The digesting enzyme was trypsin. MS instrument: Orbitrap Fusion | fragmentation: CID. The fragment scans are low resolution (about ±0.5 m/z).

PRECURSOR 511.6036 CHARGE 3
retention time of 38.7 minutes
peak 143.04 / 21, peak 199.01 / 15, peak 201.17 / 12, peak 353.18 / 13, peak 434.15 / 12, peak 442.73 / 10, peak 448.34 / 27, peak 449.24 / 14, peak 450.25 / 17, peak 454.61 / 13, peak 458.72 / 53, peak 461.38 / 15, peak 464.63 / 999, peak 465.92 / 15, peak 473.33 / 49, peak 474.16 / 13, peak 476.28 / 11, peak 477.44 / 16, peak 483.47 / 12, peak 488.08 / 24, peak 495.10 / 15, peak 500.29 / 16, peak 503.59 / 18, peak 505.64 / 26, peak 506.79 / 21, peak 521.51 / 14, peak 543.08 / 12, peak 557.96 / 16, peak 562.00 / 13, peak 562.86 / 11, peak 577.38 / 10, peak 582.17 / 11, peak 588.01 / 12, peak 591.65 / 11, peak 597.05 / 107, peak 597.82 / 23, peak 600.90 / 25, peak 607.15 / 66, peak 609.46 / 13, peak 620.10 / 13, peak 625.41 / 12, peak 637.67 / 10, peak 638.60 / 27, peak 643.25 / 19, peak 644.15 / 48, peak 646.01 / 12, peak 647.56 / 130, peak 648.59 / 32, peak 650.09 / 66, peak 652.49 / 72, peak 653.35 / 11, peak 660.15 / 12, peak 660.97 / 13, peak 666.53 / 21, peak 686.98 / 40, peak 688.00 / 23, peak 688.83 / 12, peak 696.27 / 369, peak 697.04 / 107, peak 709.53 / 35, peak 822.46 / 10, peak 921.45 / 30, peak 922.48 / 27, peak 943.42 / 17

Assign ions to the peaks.
448.34 (y4), 921.45 (y8), 597.05 (y11 2+ +ATV), 647.56 (y12 2+ +T), 696.27 (y13 2+ +P), 464.63 (y13 3+), 488.08 (y14 3+ +A), 143.04 (b2 +AA), 686.98 (y13-H2O 2+), 505.64 (parent-H2O 3+)

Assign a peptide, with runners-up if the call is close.
AAPTATVSEKEPFGK [99%]